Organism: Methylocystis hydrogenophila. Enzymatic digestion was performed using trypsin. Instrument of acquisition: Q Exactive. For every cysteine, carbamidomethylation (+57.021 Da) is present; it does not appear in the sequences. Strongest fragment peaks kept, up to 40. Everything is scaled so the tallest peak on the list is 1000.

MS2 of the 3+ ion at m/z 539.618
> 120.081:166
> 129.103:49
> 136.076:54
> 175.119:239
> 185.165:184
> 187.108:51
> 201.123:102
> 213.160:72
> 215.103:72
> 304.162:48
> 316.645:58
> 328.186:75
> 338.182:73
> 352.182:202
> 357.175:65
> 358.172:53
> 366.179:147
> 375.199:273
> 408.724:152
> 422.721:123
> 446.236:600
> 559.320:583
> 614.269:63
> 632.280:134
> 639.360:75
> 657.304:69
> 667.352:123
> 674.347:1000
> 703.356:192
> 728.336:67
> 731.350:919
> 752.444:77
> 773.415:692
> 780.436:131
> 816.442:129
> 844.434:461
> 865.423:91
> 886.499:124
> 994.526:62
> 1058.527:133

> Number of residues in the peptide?
The peptide is 15 residues long.

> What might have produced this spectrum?
  SM[+15.9949]RPGSVIVDLAAER, probability 0.98

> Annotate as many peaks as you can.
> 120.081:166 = ?
> 129.103:49 = ?
> 136.076:54 = ?
> 175.119:239 = y1
> 185.165:184 = internal-VI-CO
> 187.108:51 = internal-SV
> 201.123:102 = ?
> 213.160:72 = internal-VI
> 215.103:72 = internal-VD
> 304.162:48 = y2
> 316.645:58 = b6^2
> 328.186:75 = internal-IVD
> 338.182:73 = ?
> 352.182:202 = ?
> 357.175:65 = b7-H2O^2
> 358.172:53 = y3-NH3
> 366.179:147 = b7^2
> 375.199:273 = y3
> 408.724:152 = ?
> 422.721:123 = b8^2
> 446.236:600 = y4
> 559.320:583 = y5
> 614.269:63 = b6-H2O
> 632.280:134 = b6
> 639.360:75 = ?
> 657.304:69 = ?
> 667.352:123 = b7-CH4SO
> 674.347:1000 = y6
> 703.356:192 = a7
> 728.336:67 = ?
> 731.350:919 = b7
> 752.444:77 = ?
> 773.415:692 = y7
> 780.436:131 = b8-CH4SO
> 816.442:129 = a8
> 844.434:461 = b8
> 865.423:91 = ?
> 886.499:124 = y8
> 994.526:62 = b10-CH4SO
> 1058.527:133 = b10

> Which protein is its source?
proton-translocating NAD(P)(+) transhydrogenase (F7D13_11055, A0ABX6EIP5, Methylocystis rosea), residues 278 to 292 (not unique: other genes encoding it, 1).

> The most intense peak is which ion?
Peak at m/z 674.347, assigned y6: the last 6 residues (DLAAER), charge 1+.

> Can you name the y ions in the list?
y1, y2, y3, y4, y5, y6, y7 and y8.